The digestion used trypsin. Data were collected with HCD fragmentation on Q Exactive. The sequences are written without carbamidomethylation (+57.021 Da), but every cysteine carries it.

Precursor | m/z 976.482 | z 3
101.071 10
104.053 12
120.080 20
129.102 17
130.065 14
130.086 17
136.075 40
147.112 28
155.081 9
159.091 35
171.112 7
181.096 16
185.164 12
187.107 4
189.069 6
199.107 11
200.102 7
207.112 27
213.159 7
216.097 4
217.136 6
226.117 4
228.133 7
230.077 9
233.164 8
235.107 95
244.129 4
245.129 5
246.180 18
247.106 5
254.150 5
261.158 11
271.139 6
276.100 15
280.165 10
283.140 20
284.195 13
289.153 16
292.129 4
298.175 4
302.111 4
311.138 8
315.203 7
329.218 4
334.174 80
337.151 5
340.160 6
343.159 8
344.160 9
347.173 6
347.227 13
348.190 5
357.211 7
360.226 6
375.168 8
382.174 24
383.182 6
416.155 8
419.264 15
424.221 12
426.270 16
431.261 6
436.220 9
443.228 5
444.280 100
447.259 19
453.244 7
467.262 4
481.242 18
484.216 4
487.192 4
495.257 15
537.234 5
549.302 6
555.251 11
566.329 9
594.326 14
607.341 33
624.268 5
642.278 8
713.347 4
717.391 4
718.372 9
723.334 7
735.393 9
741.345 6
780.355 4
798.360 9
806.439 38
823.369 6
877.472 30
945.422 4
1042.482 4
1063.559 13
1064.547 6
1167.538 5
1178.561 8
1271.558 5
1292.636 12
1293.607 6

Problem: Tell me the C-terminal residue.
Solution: Lysine, K.

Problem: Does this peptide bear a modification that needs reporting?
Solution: Modifications to report: none.

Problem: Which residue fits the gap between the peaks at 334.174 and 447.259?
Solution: gap=113.085; residue=leucine or isoleucine (L/I); residue mass=113.084

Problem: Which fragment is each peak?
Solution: 147.112 = y1 +K, 246.180 = y2 +V, 347.227 = y3 +T, 444.280 = y4 +P, 607.341 = y5 +Y, 735.393 = y6 +Q, 806.439 = y7 +A, 877.472 = y8 +A, 1063.559 = y9 +W, 235.107 = b2 +YA, 334.174 = b3 +V, 447.259 = b4 +I, 594.326 = b5 +F, 129.102 = y1-H2O, 130.086 = y1-NH3, 329.218 = y3-H2O, 426.270 = y4-H2O, 717.391 = y6-H2O, 718.372 = y6-NH3, 207.112 = a2, 419.264 = a4, 566.329 = a5, 155.081 = int(PG), 171.112 = int(AV), 181.096 = int(PT-H2O), 185.164 = int(VI-CO), 187.107 = int(SV), 189.069 = int(GM), 199.107 = int(PT), 200.102 = int(AQ), 213.159 = int(VI), 216.097 = int(SQ), 226.117 = int(SVG-H2O), 228.133 = int(LN), 230.077 = int(ND), 233.164 = int(IF-CO), 244.129 = int(SVG), 245.129 = int(FP), 261.158 = int(IF), 271.139 = int(AAQ), 280.165 = int(PTV-H2O), 283.140 = int(PGQ), 284.195 = int(AVI), 292.129 = int(QY), 298.175 = int(PTV), 302.111 = int(DW), 340.160 = int(PGQG), 343.159 = int(LND), 360.226 = int(VIF), 375.168 = int(SVGM), 416.155 = int(NDW), 431.261 = int(AVIF), 487.192 = int(NDWA), 555.251 = int(PGQGSQ), 101.071 = immonium Q, 104.053 = immonium M, 120.080 = immonium F, 136.075 = immonium Y, 159.091 = immonium W

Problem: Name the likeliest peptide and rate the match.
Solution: YAVIFPGQGSQSVGMLNDWAAQYPTVK
Confidence in the match: 99%

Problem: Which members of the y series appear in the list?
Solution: y1, y2, y3, y4, y5, y6, y7, y8 and y9.

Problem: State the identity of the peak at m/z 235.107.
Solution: That's b2 at m/z 235.107, in other words the first 2 residues (YA), charge 1+.